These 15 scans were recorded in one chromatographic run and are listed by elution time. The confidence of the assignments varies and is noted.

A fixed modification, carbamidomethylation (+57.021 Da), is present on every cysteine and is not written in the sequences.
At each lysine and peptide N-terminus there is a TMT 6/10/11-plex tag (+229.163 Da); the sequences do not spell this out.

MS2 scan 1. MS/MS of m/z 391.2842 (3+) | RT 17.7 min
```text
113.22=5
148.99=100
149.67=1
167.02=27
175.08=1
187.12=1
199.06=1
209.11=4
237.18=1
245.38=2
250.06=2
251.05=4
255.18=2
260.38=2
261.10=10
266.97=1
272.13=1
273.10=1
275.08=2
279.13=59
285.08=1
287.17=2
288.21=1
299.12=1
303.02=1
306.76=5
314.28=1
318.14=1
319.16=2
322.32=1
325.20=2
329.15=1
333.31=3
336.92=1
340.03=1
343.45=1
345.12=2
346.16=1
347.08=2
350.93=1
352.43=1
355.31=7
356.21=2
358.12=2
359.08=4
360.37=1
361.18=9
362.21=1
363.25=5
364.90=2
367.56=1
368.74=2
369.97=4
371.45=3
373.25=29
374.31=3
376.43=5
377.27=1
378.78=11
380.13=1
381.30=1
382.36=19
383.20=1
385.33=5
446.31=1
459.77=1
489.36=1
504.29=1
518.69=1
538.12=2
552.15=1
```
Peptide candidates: no peptide assigned

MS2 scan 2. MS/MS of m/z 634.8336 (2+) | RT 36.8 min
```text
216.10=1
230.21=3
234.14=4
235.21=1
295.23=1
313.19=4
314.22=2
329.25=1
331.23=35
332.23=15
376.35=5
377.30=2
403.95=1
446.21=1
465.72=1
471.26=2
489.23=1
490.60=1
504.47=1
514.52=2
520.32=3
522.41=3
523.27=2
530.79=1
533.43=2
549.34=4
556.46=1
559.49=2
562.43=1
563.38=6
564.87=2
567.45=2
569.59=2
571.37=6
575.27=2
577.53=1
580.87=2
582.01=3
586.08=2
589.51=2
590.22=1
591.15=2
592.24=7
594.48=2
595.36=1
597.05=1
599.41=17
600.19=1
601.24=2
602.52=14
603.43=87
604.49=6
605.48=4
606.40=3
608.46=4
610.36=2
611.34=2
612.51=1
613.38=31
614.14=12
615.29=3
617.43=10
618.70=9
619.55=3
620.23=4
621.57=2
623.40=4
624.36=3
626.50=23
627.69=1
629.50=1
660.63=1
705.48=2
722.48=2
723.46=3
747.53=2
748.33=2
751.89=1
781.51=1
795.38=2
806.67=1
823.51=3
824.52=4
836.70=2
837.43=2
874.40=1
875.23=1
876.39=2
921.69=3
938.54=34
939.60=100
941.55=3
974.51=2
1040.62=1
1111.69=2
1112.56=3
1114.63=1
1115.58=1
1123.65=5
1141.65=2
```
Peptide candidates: no peptide assigned

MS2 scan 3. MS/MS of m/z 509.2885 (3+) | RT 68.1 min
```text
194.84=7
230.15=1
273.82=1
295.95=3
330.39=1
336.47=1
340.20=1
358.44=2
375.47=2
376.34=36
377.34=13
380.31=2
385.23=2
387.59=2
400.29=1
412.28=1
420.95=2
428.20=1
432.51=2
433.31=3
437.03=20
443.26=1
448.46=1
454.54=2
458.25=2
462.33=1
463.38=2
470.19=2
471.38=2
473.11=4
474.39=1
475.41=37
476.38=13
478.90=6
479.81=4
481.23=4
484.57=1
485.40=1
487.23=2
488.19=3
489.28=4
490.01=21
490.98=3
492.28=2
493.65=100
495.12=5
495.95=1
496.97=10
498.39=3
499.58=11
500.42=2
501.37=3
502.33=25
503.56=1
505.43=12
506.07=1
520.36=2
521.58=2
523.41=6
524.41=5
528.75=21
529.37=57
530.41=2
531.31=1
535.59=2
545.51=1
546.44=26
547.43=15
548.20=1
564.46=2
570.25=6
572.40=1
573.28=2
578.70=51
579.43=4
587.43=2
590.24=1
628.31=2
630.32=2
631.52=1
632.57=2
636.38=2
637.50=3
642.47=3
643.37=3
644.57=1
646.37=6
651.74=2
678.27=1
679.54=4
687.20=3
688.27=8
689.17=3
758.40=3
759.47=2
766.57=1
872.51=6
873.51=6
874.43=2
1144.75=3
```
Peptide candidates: no peptide assigned

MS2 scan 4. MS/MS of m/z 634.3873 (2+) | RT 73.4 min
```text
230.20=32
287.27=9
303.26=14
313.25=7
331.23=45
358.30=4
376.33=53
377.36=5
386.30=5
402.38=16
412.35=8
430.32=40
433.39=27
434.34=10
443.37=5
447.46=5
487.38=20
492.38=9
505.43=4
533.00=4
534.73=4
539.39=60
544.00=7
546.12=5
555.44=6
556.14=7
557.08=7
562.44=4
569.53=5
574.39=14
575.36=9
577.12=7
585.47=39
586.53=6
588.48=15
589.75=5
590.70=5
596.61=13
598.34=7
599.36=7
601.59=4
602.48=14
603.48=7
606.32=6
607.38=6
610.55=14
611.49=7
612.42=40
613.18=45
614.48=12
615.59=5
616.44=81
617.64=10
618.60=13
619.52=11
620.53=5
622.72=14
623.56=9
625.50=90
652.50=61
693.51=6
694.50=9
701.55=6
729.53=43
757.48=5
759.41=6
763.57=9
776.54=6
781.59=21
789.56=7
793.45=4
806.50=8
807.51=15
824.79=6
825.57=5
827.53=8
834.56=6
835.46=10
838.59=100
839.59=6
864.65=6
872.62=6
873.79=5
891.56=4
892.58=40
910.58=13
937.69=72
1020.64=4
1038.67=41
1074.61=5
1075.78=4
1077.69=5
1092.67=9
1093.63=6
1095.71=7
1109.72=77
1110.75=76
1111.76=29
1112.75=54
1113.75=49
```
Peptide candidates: no peptide assigned

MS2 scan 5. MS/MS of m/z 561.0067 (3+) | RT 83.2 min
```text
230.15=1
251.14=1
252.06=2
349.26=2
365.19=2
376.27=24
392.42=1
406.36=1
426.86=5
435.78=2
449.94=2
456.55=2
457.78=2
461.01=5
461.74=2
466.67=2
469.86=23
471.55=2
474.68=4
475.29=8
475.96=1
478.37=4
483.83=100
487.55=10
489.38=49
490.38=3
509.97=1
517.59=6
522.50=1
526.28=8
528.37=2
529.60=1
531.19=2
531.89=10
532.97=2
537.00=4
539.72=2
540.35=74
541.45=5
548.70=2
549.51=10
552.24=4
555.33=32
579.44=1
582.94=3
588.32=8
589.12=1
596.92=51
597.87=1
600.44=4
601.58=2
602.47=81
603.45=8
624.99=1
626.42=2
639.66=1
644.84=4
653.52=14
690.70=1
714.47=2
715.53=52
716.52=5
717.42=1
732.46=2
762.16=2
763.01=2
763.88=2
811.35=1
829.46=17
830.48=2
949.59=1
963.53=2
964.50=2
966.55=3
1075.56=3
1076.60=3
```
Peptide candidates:
* AAVEDNHLLIK, probability 0.95
Mods: only the fixed ones
Calculated mass: 1679.9976 Da
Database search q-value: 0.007
Organism: Homo sapiens
Marked peaks:
376.27: y_1
489.38: y_2
602.47: y_3
715.53: y_4
426.86: y_5^2+
600.44: b_4
829.46: b_6
540.35: b_8^2+
596.92: b_9^2+
653.52: b_10^2+
483.83: y_6^2+ or b_7^2+
555.33: parent-18^3+
490.38: y_2 13C
601.58: b_4 13C
603.45: y_3 13C
716.52: y_4 13C
830.48: b_6 13C

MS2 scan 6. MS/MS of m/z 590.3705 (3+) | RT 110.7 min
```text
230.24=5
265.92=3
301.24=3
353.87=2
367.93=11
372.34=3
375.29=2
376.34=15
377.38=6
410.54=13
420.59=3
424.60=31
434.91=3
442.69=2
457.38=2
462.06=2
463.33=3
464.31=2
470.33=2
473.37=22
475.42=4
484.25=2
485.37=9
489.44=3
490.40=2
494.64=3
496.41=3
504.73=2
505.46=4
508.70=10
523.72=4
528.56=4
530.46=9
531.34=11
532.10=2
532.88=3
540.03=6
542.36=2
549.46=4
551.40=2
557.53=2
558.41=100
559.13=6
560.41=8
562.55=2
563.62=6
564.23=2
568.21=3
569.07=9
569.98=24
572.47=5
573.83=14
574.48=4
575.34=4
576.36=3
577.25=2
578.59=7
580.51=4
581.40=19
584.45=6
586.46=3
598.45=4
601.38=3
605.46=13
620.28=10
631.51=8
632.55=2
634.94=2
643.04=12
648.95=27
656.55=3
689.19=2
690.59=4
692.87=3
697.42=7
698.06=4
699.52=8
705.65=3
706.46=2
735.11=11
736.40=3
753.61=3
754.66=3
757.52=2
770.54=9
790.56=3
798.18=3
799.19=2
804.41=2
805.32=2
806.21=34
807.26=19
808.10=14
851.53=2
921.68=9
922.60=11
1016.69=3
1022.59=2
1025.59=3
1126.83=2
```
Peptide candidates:
* ALRKHAEEK, probability 0.25
* QDVATVLLLNPK, probability 0.10
The evidence is split between these peptides.
Marked peaks (top candidate):
376.34: y_1
505.46: y_2
735.11: y_8^2+
301.24: b_1

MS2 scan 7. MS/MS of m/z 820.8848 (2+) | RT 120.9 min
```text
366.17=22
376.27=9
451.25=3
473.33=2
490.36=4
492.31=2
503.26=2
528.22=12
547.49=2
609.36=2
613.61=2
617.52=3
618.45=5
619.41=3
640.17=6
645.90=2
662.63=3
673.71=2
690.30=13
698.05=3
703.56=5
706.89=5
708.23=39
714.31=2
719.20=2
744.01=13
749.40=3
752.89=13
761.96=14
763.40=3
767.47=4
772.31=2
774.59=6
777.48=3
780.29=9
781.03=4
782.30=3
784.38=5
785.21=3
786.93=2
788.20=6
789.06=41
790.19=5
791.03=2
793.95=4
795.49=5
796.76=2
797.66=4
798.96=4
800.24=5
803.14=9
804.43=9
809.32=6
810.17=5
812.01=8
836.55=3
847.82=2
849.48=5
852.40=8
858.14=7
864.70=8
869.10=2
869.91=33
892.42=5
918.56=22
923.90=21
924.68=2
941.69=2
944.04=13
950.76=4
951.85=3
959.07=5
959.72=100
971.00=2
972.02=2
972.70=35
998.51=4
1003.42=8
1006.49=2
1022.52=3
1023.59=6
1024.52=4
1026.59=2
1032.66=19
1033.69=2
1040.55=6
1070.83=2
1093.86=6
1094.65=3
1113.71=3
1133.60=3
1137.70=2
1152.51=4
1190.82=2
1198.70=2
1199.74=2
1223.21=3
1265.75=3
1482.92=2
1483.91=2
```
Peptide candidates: unassigned

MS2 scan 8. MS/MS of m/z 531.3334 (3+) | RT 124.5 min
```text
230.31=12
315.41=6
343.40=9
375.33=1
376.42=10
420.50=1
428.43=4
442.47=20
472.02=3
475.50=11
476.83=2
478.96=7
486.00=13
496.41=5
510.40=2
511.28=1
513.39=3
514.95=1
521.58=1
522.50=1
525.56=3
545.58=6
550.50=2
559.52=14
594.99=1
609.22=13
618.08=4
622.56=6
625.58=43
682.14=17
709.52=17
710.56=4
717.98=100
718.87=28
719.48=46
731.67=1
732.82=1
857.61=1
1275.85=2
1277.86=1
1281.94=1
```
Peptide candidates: no peptide assigned

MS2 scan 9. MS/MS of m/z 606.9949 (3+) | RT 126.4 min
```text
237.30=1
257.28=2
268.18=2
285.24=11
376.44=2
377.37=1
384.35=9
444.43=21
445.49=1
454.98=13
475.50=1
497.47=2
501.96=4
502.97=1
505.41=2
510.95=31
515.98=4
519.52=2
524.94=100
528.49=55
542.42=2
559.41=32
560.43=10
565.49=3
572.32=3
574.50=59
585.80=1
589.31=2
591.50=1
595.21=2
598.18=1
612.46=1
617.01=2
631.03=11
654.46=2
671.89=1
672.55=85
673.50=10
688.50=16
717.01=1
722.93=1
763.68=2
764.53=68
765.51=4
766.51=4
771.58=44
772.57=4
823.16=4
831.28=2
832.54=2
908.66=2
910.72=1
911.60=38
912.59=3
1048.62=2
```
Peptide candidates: none found

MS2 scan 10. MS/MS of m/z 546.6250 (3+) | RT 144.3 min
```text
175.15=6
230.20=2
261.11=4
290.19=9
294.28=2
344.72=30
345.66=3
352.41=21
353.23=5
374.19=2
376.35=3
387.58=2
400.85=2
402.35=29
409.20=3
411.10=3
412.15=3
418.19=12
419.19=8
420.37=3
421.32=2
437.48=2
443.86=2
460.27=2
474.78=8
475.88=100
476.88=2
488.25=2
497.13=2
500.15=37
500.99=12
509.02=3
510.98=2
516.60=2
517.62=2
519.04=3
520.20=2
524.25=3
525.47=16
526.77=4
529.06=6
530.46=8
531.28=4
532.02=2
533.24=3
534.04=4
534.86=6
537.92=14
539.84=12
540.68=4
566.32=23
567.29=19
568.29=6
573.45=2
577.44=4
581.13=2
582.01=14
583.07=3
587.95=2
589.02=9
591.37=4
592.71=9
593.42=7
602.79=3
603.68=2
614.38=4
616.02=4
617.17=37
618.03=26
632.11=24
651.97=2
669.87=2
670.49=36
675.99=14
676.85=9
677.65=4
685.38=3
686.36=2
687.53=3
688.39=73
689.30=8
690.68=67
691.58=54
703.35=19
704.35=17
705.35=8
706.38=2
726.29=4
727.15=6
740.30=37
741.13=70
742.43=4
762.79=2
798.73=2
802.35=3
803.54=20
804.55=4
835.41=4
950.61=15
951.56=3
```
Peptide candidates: none found

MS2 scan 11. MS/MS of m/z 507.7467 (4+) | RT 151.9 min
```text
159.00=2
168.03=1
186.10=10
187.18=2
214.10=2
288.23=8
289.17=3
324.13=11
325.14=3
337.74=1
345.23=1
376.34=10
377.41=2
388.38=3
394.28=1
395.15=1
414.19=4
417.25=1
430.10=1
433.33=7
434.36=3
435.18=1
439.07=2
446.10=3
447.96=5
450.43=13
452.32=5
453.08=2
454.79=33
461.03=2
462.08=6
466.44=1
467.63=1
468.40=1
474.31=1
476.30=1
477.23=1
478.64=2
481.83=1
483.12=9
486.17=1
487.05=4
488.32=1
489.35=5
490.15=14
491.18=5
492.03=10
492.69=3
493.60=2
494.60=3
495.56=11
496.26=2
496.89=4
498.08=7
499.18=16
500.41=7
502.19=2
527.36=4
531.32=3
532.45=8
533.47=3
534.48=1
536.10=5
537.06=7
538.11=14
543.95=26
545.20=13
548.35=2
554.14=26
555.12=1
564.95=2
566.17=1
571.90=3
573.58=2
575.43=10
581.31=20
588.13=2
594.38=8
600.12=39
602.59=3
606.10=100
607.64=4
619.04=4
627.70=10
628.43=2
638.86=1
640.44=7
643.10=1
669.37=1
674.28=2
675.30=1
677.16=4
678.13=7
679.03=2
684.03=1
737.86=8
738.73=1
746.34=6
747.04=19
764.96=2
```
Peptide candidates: none found

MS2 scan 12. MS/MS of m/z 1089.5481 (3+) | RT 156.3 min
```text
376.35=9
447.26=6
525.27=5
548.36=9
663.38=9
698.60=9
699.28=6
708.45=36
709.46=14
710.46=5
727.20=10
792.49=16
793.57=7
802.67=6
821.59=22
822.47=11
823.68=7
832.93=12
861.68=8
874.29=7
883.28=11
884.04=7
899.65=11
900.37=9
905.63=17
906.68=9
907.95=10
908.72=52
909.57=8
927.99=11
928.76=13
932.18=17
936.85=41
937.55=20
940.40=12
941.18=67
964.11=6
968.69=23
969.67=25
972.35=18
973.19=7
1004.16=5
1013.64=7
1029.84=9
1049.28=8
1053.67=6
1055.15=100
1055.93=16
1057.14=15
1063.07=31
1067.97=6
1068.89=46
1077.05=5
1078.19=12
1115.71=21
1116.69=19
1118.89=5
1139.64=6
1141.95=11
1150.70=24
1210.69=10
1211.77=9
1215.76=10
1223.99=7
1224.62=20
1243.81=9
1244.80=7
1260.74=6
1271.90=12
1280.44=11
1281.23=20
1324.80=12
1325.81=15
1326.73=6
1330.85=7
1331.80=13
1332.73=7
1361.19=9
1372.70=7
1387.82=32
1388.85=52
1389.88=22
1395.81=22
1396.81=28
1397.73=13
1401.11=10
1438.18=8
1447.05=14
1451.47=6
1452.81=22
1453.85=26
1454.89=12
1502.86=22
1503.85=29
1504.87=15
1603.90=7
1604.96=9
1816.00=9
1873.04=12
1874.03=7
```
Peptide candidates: no reliable match

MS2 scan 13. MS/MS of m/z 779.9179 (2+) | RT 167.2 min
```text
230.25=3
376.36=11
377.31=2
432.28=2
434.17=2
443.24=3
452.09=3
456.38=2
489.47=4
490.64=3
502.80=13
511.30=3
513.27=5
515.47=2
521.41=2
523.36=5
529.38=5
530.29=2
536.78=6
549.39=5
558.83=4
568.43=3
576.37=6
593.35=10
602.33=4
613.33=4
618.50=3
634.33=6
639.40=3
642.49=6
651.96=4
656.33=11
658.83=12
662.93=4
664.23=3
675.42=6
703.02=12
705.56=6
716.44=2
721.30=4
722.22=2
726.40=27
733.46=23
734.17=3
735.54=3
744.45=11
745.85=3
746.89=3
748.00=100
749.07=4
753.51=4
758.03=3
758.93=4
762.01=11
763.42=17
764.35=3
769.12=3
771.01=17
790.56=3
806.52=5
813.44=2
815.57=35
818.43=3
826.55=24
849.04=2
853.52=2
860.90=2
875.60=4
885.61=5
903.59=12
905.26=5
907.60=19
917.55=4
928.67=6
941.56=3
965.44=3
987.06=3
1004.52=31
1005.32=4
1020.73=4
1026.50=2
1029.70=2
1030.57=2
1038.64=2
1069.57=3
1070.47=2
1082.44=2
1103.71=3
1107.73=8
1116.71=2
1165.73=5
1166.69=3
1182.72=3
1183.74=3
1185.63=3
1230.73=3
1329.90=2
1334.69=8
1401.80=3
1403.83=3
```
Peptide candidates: unidentified

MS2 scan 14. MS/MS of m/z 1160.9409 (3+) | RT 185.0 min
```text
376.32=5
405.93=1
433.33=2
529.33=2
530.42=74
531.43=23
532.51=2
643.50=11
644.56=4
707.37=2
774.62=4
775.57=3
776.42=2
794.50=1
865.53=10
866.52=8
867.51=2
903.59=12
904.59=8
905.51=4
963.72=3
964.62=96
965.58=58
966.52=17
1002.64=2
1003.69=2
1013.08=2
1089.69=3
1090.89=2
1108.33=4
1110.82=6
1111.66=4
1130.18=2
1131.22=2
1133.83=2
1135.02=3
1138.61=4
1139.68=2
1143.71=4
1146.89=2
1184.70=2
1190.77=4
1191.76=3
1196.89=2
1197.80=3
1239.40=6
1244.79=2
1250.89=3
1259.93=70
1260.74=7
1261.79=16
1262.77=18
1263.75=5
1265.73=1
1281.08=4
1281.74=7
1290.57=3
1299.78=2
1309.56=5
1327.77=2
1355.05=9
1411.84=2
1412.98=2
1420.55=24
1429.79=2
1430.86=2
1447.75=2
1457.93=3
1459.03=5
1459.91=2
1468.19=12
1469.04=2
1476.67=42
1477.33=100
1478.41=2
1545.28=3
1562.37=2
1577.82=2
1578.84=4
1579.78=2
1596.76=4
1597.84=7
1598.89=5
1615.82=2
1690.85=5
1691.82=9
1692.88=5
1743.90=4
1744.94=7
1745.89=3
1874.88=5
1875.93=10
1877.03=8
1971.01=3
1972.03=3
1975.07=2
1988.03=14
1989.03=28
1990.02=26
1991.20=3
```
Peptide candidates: not identified

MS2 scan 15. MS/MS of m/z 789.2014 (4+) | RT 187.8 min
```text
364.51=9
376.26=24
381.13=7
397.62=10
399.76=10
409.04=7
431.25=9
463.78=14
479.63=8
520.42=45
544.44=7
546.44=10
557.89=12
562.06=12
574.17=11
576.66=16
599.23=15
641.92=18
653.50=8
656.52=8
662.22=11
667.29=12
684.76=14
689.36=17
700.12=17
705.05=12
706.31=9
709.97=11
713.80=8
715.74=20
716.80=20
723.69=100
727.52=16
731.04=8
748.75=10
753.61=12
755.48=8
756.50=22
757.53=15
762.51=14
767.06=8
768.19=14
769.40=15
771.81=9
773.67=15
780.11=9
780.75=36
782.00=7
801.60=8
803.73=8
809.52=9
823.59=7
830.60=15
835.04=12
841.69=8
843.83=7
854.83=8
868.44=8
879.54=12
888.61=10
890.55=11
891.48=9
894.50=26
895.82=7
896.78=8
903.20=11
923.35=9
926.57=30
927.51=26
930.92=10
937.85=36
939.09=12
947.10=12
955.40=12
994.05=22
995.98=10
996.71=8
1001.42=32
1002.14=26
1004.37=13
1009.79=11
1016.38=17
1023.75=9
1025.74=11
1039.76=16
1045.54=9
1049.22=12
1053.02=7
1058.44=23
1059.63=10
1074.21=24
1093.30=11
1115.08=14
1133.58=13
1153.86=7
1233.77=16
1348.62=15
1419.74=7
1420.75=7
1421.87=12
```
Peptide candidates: unassigned

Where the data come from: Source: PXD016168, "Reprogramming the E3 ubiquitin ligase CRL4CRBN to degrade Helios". The sample originates from Homo sapiens. The study develops small-molecule molecular glues that reprogram the CRL4-CRBN E3 ligase to degrade the Treg transcription factor Helios. Global proteomics in Jurkat cells treated with DMSO (triplicate) or 1 µM of compound ALV1 or ALV2 for 4 hours assesses degradation selectivity, with all conditions multiplexed in one TMT 11-plex pool analysed as 24 fractions. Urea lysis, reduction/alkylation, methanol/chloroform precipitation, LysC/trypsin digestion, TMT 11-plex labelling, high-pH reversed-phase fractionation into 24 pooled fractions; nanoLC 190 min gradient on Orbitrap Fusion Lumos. Sample details: run type: fraction series; strain: Jurkat; material: cells; health: T-cell acute lymphoblastic leukemia cell line; time: 4 hours; tmt channels: vehicle (DMSO) x3, ALV1 1 µM, ALV2 1 µM; fraction: 20. The protease used was trypsin. MS instrument: Orbitrap Fusion Lumos | fragmentation: CID. Expect fragment mass errors of up to 0.5 m/z.